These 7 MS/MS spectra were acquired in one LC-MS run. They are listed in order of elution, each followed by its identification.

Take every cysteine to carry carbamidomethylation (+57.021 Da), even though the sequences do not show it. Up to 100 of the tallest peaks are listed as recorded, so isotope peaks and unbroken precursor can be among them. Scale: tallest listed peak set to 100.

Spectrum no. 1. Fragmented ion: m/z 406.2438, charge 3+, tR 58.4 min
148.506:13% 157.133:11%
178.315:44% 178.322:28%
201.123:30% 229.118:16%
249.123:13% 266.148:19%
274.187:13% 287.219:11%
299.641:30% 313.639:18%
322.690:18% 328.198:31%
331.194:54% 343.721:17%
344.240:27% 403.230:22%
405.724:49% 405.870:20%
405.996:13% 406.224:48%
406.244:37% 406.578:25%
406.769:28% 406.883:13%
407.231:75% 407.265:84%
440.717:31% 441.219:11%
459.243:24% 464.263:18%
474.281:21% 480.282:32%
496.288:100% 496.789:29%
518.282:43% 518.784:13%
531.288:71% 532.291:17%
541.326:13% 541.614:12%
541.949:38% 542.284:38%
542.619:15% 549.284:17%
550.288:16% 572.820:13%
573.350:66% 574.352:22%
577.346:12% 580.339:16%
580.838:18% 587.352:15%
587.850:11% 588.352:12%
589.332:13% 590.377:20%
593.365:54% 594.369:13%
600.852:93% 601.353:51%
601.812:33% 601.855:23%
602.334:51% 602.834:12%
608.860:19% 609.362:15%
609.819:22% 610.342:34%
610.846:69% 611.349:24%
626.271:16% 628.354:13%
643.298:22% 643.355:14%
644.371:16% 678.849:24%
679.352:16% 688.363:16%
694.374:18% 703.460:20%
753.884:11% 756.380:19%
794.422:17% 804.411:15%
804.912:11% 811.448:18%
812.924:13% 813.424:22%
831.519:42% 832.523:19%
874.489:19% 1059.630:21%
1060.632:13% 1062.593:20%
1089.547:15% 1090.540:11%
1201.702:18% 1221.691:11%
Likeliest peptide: RIGFVLQEVR
Confidence in the match: confident, 99%
Lower-ranked matches: -
Order taken from the database: R1-I2
Annotated peaks:
* 531.29 = y4
* 573.35 = b5
* 831.52 = c7
* 406.24 = precursor 3+
* 344.24 = c3
* 406.58 = precursor 3+ iso1
* 403.23 = y3
* 574.35 = b5 iso1
* 474.28 = b4
* 1059.63 = c9
* 703.46 = c6
* 266.15 = y4 2+
* 832.52 = c7 iso1
* 608.86 = precursor 2+
* 874.49 = z7
* 322.69 = y5 2+
* 343.72 = b6 2+
* 532.29 = y4 iso1
* 644.37 = y5
* 609.36 = precursor 2+ iso1
* 628.35 = z5
* 274.19 = y2
* 1060.63 = c9 iso1
* 287.22 = c2

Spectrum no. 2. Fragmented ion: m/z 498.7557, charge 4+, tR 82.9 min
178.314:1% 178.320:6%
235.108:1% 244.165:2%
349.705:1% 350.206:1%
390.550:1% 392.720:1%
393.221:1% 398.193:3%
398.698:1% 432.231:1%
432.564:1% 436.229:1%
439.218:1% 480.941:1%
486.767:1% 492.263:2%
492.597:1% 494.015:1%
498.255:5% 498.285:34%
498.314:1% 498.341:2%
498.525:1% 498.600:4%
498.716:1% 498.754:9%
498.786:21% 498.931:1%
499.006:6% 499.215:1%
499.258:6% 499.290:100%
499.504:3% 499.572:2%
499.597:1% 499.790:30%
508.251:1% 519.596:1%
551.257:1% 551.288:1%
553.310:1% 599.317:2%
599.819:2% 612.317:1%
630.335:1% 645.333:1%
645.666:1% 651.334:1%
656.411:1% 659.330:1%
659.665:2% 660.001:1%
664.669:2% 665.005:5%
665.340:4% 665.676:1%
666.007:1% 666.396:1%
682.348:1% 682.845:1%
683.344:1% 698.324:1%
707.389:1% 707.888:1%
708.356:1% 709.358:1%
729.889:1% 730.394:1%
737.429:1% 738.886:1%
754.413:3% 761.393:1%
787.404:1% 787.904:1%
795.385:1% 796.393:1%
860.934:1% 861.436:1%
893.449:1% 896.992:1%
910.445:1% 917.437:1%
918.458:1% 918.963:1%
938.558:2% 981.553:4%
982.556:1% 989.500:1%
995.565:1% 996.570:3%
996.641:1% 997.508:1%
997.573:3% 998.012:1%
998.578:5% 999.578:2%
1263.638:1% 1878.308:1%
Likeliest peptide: VGTAFHKVDEIPFDFNR
Confidence in the match: confident, 99%
Lower-ranked matches: -
Order taken from the database: V1-G2, T3-H6, K7-D9, N16-R17
Annotated peaks:
* 498.75 = precursor 4+
* 499.01 = precursor 4+ iso1
* 499.26 = precursor 4+ iso2
* 665.01 = precursor 3+ iso1
* 665.34 = precursor 3+ iso2
* 499.50 = precursor 4+ iso3
* 398.19 = y6 2+
* 664.67 = precursor 3+
* 599.82 = b11 2+ iso1
* 599.32 = b11 2+
* 795.39 = y6
* 918.46 = y15 2+
* 682.35 = z11 2+
* 682.85 = z11 2+ iso1
* 787.40 = c14 2+
* 398.70 = y6 2+ iso1
* 665.68 = precursor 3+ iso3
* 860.93 = c15 2+
* 787.90 = c14 2+ iso1
* 861.44 = c15 2+ iso1
* 519.60 = b14 3+
* 796.39 = y6 iso1
* 551.29 = c10 2+
* 551.26 = y4
* 630.34 = c6
* 432.56 = b12 3+ iso1
* 436.23 = y3
* 893.45 = z7+H
* 730.39 = c13 2+ iso1
* 698.32 = y5
* 918.96 = y15 2+ iso1
* 486.77 = c9 2+
* 683.34 = z11 2+ iso2
* 910.45 = z15 2+
* 432.23 = b12 3+
* 729.89 = c13 2+

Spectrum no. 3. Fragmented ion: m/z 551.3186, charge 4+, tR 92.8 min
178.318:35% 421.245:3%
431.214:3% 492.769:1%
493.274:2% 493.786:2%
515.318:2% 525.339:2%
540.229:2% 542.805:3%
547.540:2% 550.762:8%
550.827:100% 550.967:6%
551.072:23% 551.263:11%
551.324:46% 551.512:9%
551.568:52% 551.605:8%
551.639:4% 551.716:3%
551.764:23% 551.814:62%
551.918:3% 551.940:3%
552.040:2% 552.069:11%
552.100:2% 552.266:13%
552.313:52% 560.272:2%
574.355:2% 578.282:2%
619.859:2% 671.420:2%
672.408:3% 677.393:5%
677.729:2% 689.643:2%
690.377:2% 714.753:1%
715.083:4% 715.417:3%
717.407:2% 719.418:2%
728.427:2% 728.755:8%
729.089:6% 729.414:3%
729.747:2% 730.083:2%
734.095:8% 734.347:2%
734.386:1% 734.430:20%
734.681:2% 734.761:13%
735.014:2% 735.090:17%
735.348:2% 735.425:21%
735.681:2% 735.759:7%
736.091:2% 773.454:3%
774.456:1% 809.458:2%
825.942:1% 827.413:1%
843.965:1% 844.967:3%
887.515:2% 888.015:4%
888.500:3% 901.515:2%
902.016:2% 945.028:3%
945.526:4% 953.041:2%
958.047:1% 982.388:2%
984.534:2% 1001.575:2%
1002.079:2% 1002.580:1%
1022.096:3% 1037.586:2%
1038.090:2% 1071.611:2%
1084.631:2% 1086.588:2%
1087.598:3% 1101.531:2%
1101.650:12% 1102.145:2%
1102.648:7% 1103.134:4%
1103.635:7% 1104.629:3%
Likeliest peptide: SPVTLALGHDIGGKPVITDLAK
Confidence in the match: fairly confident, 90%
Lower-ranked matches: -
Order taken from the database: S1-T4, L7-T18, A21-K22
Annotated peaks:
* 888.02 = c18 2+ iso1
* 945.53 = c19 2+ iso1
* 945.03 = c19 2+
* 887.52 = c18 2+
* 1001.58 = c20 2+
* 809.46 = z16 2+
* 515.32 = c5
* 901.52 = z18 2+
* 984.53 = b20-NH3 2+
* 1002.08 = c20 2+ iso1
* 902.02 = z18 2+ iso1
* 1002.58 = c20 2+ iso2

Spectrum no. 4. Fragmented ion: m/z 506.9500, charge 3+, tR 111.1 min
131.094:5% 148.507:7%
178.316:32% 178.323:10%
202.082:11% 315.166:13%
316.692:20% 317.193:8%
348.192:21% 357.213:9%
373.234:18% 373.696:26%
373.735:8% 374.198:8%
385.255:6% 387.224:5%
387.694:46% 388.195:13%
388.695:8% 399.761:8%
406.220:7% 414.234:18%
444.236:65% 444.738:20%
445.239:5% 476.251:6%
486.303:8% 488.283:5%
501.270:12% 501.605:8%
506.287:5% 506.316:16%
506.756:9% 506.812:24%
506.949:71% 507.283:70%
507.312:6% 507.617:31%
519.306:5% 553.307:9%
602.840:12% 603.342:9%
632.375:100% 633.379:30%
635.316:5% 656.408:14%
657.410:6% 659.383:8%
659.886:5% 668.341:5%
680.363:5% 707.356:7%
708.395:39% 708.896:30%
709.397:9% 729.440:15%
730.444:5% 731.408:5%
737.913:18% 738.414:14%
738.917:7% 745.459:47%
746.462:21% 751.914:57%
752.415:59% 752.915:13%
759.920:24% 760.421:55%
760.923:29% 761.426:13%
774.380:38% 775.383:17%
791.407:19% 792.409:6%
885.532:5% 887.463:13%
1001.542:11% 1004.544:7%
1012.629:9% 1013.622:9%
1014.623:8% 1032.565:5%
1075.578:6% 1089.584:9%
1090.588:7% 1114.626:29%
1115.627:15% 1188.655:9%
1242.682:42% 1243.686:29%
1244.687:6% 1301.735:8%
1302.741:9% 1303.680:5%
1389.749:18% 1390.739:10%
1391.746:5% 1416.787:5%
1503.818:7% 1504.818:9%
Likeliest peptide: SNLVGM(ox)GVLPLQFK
Confidence in the match: confident, 99%
Lower-ranked matches: -
Order taken from the database: G7-V8
Annotated peaks:
* 632.38 = y5
* 506.95 = precursor 3+
* 507.28 = precursor 3+ iso1
* 745.46 = y6
* 1242.68 = c12
* 708.40 = z13 2+
* 774.38 = b8
* 507.62 = precursor 3+ iso2
* 633.38 = y5 iso1
* 708.90 = z13 2+ iso1
* 1114.63 = c11
* 1243.69 = c12 iso1
* 759.92 = precursor 2+
* 746.46 = y6 iso1
* 316.69 = y5 2+
* 791.41 = c8
* 373.23 = y6 2+
* 1389.75 = c13
* 414.23 = b4
* 775.38 = b8 iso1
* 1115.63 = c11 iso1
* 729.44 = z6
* 887.46 = b9
* 315.17 = b3
* 501.27 = precursor-NH3 3+
* 602.84 = y11 2+
* 1001.54 = c10
* 202.08 = b2
* 1089.58 = z10
* 603.34 = y11 2+ iso1
* 1188.66 = z11
* 1302.74 = z12+H
* 553.31 = y10 2+
* 709.40 = z13 2+ iso2
* 659.38 = y12 2+
* 1301.74 = z12
* 317.19 = y5 2+ iso1
* 501.61 = precursor-NH3 3+ iso1
* 373.74 = y6 2+ iso1
* 1090.59 = z10+H
* 406.22 = z3
* 792.41 = c8 iso1
* 1244.69 = c12 iso2
* 1032.57 = z9
* 730.44 = z6+H
* 519.31 = z4
* 635.32 = c6
* 488.28 = c5
* 659.89 = y12 2+ iso1
* 131.09 = z1
* 1416.79 = z13+H
* 885.53 = z8

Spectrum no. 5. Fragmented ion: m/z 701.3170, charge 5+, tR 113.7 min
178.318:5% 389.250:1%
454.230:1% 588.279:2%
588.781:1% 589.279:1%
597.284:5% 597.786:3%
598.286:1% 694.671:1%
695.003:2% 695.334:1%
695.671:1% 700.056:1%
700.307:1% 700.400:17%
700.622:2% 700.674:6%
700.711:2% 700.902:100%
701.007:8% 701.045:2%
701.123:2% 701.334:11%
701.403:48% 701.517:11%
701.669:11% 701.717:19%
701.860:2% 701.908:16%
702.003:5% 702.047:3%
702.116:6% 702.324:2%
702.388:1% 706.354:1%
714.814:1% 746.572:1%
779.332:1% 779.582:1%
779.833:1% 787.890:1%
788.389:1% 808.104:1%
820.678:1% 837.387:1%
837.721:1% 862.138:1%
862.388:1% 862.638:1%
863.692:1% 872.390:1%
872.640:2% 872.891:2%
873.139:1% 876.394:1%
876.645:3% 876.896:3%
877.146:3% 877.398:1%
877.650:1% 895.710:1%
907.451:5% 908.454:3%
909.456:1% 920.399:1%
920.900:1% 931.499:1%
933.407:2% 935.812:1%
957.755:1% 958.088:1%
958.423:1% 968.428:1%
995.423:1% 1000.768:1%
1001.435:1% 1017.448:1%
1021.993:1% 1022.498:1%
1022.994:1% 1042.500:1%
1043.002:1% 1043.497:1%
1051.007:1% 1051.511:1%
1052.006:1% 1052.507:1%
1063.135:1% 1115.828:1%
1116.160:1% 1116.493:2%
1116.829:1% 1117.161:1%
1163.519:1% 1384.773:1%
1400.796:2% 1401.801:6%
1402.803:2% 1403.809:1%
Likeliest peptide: SGGVHFDYDEESGKWQCDKSEELLGEMLTR
Confidence in the match: confident, 99%
Lower-ranked matches: -
Order taken from the database: S1-D9, E10-Q16, C17-L24, L28-T29
Annotated peaks:
* 876.90 = precursor 4+ iso2
* 877.15 = precursor 4+ iso3
* 876.65 = precursor 4+ iso1
* 1116.49 = c29 3+ iso2
* 920.40 = c16 2+
* 1115.83 = c29 3+
* 876.39 = precursor 4+
* 1116.16 = c29 3+ iso1
* 1116.83 = c29 3+ iso3
* 958.09 = c25 3+ iso1
* 958.42 = c25 3+ iso2
* 706.35 = y6
* 995.42 = c9
* 920.90 = c16 2+ iso1
* 1000.77 = c26 3+
* 454.23 = c5-H
* 389.25 = y3
* 957.76 = c25 3+

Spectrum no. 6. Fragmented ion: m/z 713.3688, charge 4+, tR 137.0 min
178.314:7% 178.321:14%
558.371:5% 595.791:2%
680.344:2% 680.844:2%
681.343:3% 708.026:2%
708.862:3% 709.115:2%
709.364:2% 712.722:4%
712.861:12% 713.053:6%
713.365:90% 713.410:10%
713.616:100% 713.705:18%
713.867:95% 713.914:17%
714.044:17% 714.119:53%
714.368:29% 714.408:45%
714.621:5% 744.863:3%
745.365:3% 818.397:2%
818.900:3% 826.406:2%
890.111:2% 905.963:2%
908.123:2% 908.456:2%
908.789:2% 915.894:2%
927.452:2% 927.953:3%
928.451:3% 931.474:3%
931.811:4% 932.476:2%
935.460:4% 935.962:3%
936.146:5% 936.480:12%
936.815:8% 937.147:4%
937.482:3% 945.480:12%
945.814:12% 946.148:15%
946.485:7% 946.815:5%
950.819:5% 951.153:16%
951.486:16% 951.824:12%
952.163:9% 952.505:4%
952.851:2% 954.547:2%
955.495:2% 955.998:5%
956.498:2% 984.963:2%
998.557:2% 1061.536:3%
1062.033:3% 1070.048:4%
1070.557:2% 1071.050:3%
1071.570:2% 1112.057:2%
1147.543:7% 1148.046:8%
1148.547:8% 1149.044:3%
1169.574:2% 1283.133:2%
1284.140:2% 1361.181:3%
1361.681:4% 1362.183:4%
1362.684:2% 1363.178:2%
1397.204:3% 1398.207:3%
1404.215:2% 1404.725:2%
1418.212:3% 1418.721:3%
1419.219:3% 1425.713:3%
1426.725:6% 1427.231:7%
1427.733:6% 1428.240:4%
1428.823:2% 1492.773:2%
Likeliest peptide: LASLREPVDAFFEAVM(ox)INADDAGVRK
Confidence in the match: confident, 99%
Lower-ranked matches: -
Order taken from the database: L1-R5, E6-V8, A10-F11, A14-D20, A22-V24
Annotated peaks:
* 713.62 = precursor 4+ iso1
* 713.87 = precursor 4+ iso2
* 713.37 = precursor 4+
* 714.12 = precursor 4+ iso3
* 1148.55 = z21 2+ iso2
* 1148.05 = z21 2+ iso1
* 1147.54 = z21 2+
* 558.37 = c5
* 950.82 = precursor 3+
* 1361.68 = c25 2+ iso1
* 1362.18 = c25 2+ iso2
* 927.95 = z17 2+ iso1
* 928.45 = z17 2+ iso2
* 818.90 = z15 2+ iso1
* 681.34 = z13 2+ iso2
* 745.37 = z14 2+ iso1
* 744.86 = z14 2+
* 708.86 = precursor-H2O 4+
* 1425.71 = precursor 2+
* 1149.04 = z21 2+ iso3
* 1361.18 = c25 2+
* 818.40 = z15 2+
* 1492.77 = c13
* 709.36 = precursor-NH3 4+ iso1
* 1362.68 = c25 2+ iso3
* 1112.06 = c20 2+
* 1283.13 = c24 2+
* 998.56 = c9
* 680.34 = z13 2+
* 984.96 = z18 2+
* 927.45 = z17 2+
* 709.12 = precursor-NH3 4+
* 680.84 = z13 2+ iso1
* 826.41 = y15 2+
* 1169.57 = c21 2+

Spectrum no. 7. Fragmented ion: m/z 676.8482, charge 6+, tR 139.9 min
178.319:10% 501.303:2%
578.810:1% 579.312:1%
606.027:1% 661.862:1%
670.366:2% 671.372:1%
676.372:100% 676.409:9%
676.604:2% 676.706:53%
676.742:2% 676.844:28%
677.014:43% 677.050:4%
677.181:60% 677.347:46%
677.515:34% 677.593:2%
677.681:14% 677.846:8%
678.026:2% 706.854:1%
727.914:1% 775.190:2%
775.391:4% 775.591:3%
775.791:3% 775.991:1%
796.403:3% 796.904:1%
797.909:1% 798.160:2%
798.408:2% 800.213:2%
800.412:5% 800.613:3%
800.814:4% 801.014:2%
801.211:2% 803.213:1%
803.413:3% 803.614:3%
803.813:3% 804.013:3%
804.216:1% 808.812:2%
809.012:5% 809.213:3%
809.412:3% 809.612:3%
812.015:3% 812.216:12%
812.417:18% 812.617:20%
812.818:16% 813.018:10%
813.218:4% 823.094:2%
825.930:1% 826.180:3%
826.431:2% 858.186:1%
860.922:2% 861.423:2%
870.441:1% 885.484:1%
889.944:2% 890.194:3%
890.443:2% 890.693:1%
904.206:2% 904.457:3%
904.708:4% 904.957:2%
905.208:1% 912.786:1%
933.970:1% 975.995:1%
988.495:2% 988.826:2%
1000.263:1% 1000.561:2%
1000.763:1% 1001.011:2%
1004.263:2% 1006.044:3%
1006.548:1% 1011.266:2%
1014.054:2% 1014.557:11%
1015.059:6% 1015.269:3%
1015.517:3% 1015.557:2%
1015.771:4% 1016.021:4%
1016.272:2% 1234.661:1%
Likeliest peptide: ALIEGEFTKLDNDQELQHWLHAELNKPLDPTDVAR
Confidence in the match: fairly confident, 90%
Lower-ranked matches: -
Order taken from the database: A1-G5, E6-D11, N12-Q14, L16-E23, L24-P27, L28-R35
Annotated peaks:
* 677.18 = precursor 6+ iso2
* 677.35 = precursor 6+ iso3
* 677.01 = precursor 6+ iso1
* 676.84 = precursor 6+
* 812.62 = precursor 5+ iso3
* 812.42 = precursor 5+ iso2
* 812.22 = precursor 5+ iso1
* 812.02 = precursor 5+
* 796.40 = c14 2+
* 860.92 = c15 2+
* 501.30 = c5
* 861.42 = c15 2+ iso1
* 1234.66 = c11
* 870.44 = z8
* 796.90 = c14 2+ iso1
* 661.86 = z12 2+

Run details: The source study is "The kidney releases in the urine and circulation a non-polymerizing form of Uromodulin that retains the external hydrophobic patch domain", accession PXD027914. Sample conditions: organism: Homo sapiens; method: Orbitrap Fusion Lumos, trypsin digest, EThcD. Digested with trypsin. The fragments were produced by EThcD.